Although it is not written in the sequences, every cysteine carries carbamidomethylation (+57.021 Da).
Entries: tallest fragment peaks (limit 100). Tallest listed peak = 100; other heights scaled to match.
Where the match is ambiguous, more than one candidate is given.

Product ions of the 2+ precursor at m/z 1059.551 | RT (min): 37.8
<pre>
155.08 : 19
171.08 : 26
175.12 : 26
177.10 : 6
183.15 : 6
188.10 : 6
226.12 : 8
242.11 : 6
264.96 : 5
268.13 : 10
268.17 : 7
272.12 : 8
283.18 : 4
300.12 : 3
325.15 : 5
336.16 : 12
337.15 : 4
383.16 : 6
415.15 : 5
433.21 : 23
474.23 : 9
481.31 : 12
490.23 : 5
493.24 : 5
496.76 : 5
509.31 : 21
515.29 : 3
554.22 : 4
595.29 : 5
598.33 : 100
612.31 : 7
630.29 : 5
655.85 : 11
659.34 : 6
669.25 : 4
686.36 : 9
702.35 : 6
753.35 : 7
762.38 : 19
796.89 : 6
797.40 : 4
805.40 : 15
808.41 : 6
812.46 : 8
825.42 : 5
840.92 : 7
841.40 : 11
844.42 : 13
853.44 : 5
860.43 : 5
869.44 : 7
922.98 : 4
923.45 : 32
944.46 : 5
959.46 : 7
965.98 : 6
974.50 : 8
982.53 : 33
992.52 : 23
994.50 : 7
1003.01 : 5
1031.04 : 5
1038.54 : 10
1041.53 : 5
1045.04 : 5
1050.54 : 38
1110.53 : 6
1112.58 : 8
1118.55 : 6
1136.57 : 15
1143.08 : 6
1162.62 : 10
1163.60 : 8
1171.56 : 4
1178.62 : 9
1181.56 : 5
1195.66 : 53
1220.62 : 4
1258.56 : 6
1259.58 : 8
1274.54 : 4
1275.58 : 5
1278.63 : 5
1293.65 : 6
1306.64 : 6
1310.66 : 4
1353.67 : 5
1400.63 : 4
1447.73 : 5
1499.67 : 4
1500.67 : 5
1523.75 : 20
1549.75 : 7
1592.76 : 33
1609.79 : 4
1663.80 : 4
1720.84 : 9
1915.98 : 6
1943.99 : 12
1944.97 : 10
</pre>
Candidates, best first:
1) LGPLGAP[Oxidation]GEDGRP[Oxidation]GPP[Oxidation]GSIGIR: medium
Annotated peaks: 175.12 y(1), 812.46 y(8), 982.53 y(10), 1195.66 y(12), 598.33 y(12) 2+, 655.85 y(13) 2+, 1609.79 y(16), 805.40 y(16) 2+, 840.92 y(17) 2+, 869.44 y(18) 2+, 974.50 y(20) 2+, 1003.01 y(21) 2+, 268.17 b(3), 509.31 b(6), 923.45 b(10), 1136.57 b(12), 1306.64 b(14), 702.35 b(15) 2+, 1943.99 b(21), 1178.62 y(12)-NH3, 1293.65 y(13)-NH3, 1592.76 y(16)-NH3, 796.89 y(16)-NH3 2+, 1663.80 y(17)-NH3, 1720.84 y(18)-NH3, 860.43 y(18)-H2O 2+, 965.98 y(20)-NH3 2+, 994.50 y(21)-NH3 2+, 1118.55 b(12)-H2O, 481.31 a(6), 1915.98 a(21), 1050.54 precursor-H2O 2+, 155.08 internal GP, 171.08 internal P[Oxidation]G, 242.11 internal GAP[Oxidation], 268.13 internal P[Oxidation]GP, 300.12 internal P[Oxidation]GE, 325.15 internal GPP[Oxidation]G, 415.15 internal P[Oxidation]GED

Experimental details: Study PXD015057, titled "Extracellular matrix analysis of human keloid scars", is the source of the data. Organism of origin: Homo sapiens. Experimental condition: material: dermis (de-epithelialized skin); extract: 4 M guanidine hydrochloride (integral ECM fraction). The peptides come from proteins digested with trypsin. MS/MS acquired on Q Exactive.